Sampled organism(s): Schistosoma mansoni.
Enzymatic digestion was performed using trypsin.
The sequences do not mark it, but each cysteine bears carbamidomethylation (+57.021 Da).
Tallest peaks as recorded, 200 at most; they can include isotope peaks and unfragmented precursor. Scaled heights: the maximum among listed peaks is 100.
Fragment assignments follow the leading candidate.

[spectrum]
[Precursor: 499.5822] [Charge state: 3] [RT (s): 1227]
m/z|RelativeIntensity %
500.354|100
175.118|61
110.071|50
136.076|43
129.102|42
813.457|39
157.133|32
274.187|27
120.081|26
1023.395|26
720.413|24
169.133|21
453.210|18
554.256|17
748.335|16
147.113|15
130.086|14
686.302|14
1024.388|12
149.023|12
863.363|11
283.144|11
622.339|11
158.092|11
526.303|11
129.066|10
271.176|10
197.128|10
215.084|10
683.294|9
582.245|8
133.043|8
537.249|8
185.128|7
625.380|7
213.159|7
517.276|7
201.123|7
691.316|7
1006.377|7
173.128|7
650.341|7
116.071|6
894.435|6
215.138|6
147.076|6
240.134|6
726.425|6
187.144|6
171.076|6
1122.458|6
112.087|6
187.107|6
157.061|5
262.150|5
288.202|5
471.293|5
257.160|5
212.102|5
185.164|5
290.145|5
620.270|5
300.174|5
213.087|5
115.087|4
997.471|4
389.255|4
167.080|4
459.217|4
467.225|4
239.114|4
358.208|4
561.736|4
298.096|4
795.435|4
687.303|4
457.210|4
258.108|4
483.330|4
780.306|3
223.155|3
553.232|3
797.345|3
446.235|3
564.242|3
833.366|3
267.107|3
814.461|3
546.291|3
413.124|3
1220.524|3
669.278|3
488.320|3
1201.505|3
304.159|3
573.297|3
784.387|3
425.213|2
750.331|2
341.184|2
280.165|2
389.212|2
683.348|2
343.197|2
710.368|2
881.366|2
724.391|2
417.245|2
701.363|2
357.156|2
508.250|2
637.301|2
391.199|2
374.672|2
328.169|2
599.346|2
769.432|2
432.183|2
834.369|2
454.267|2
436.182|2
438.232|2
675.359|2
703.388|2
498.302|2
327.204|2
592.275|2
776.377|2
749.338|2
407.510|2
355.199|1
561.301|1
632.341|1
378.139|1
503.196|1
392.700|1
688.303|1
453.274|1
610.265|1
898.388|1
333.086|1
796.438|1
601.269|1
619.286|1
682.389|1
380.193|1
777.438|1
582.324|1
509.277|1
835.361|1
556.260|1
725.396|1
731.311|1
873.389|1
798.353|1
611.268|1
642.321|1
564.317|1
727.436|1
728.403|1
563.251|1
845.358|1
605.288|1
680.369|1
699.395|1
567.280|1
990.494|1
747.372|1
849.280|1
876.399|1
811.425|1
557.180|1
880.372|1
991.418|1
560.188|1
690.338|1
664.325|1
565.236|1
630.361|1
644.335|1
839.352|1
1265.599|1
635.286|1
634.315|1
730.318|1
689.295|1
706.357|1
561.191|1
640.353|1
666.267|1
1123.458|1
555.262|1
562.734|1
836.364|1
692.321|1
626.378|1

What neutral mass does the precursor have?
1495.725 Da = 3 × (m/z − 1.00728).

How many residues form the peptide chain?
The peptide has 12 residues.

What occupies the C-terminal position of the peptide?
Arginine, written R.

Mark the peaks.
112.087  immonium R-NH3
120.081  b2-H2O^2+
136.076  immonium Y
158.092  y1-NH3
175.118  y1
240.134  b2-NH3
257.160  b2
290.145  y2
300.174  b5^2+
341.184  b3-NH3
343.197  int QTL
358.208  b3
436.182  y3-NH3
453.210  y3
453.274  b4-H2O
454.267  b4-NH3
471.293  b4
564.242  y4-H2O
582.245  y4
582.324  b5-NH3
599.346  b5
666.267  y5-NH3
682.389  b6-H2O
683.294  y5
780.306  y6-NH3
797.345  y6
798.353  y6 13C
880.372  y7-H2O
881.366  y7-NH3
898.388  y7

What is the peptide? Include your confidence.
KQTLQTNTEYDR 99%